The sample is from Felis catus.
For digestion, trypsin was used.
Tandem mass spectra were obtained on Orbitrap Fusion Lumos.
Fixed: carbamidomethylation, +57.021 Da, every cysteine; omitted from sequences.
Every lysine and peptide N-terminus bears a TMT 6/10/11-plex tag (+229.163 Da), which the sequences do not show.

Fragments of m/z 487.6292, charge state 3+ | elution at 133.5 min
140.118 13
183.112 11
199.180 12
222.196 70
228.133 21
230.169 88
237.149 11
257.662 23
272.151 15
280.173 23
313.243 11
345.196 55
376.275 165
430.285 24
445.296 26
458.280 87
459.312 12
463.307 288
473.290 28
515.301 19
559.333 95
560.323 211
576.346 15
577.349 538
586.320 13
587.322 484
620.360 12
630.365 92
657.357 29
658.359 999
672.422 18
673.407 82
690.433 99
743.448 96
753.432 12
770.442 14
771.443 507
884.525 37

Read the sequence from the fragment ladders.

The 3+ precursor ion, m/z 487.6292, has neutral mass 1459.866 Da.

y ladder as read from the C-terminus, with water plus a proton (19.018) as the base:
y1 376.275: +357.257 = K(+229.16)
y2 463.307: +87.032 = S
y3 577.349: +114.042 = N
y4 690.433: +113.084 = L/I
From the last y ion up to MH+: 770.44 = an unresolved gap

In the b series, reading runs from the N-terminus and begins at a proton (1.007):
b1 345.196: +344.189 = D with the terminal +229.16
b2 458.280: +113.084 = L/I
b3 587.322: +129.042 = E
b4 658.359: +71.037 = A
b5 771.443: +113.084 = L/I
b6 884.525: +113.082 = L/I
What is left from the last b ion to MH+ less water: 558.34 = an unresolved gap

Sequence matched: DLEALLNSK (theoretical mass 1459.865 Da). The ladders do not distinguish L from I.

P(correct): 0.99
Assigned peaks:
658.36  b_4
577.35  y_3
771.44  b_5
587.32  b_3
463.31  y_2
560.32  y_3-NH3
376.28  y_1
690.43  y_4
743.45  a_5
559.33  a_3
630.37  a_4
230.17  whole tag
458.28  b_2
673.41  y_4-NH3
345.20  b_1
884.53  b_6
445.30  y_2-H2O
430.29  a_2
280.17  y_3-H2O^2+
228.13  internal LN
672.42  y_4-H2O
753.43  b_5-H2O